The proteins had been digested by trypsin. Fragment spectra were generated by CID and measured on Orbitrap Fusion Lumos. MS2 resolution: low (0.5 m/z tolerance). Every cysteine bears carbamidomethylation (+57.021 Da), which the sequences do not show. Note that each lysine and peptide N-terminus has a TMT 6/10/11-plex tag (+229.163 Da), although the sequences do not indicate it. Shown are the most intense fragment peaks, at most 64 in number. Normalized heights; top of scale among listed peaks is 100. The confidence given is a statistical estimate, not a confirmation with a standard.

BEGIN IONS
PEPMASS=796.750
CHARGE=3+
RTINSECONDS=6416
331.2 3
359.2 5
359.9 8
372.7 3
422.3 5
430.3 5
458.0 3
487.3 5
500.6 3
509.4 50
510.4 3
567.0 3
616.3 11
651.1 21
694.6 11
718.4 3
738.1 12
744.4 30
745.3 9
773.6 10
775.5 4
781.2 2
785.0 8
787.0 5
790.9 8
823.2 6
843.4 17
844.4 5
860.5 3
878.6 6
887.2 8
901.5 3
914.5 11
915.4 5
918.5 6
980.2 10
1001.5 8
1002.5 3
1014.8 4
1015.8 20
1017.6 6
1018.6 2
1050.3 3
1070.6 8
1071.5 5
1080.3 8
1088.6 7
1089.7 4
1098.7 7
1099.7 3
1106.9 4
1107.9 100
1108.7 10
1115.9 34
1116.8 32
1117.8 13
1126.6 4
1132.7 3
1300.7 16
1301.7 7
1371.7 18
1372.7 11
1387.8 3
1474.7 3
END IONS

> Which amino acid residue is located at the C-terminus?
R, arginine.

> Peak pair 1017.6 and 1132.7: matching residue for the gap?
The distance between the peaks is 115.1, which fits the residue mass of aspartate (D), 115.0.

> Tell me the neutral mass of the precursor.
The m/z less the proton mass (1.00728), all multiplied by 3, is 2387.228 Da.

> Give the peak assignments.
718.4 is y4, 359.9 is y4^2+, 918.5 is y6 +AE, 1017.6 is y7 +V, 509.4 is y7^2+, 1132.7 is y8 +D, 567.0 is y8^2+, 1300.7 is y10 +PA, 651.1 is y10^2+, 1387.8 is y11 +S, 694.6 is y11^2+, 1474.7 is y12 +S, 738.1 is y12^2+, 773.6 is y13^2+ +A, 823.2 is y14^2+ +V, 887.2 is y15^2+ +Q, 980.2 is y17^2+ +GE, 1015.8 is y18^2+ +A, 359.2 is b1 +E, 430.3 is b2 +A, 487.3 is b3 +G, 616.3 is b4 +E, 744.4 is b5 +Q, 843.4 is b6 +V, 914.5 is b7 +A, 1001.5 is b8 +S, 1088.6 is b9 +S, 1371.7 is b12 +PAD, 1107.9 is b18^2+, 901.5 is y6-NH3, 1070.6 is b9-H2O, 1098.7 is b18-H2O^2+, 331.2 is a1, 790.9 is p-H2O^3+, 745.3 is b5 iso1, 844.4 is b6 iso1, 915.4 is b7 iso1, 1002.5 is b8 iso1, 1018.6 is y7 iso1, 1089.7 is b9 iso1, 1301.7 is y10 iso1, 1372.7 is b12 iso1

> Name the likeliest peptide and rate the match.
{"EAGEQVASSPADVAEKADR": "high, 99%"}

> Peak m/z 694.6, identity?
That peak, m/z 694.6, is y11^2+: the last 11 residues (SPADVAEKADR), charge 2+.

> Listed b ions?
b1, b2, b3, b4, b5, b6, b7, b8, b9, b12 and b18.